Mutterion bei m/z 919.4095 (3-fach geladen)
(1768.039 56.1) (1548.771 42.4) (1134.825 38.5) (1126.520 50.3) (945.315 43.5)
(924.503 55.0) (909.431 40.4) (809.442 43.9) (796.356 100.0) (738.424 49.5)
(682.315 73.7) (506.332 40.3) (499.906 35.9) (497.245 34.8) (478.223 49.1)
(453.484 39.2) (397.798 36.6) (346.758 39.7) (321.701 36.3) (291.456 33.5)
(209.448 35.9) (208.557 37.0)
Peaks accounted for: 478.223 is y4, 682.315 is y6, 796.356 is y7, 909.431 is y8
Candidate sequences:
#1 TISSSHIDDESSLGSDSEINGFTSDR (tentative)
Observed mass: 2755.207 Da

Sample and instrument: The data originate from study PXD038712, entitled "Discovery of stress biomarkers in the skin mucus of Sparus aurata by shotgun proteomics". The material is from Sparus aurata. Sample conditions: material: skin mucus; treatment: hypoxia. Protein digestion was performed with trypsin. Spectra were acquired on Q Exactive.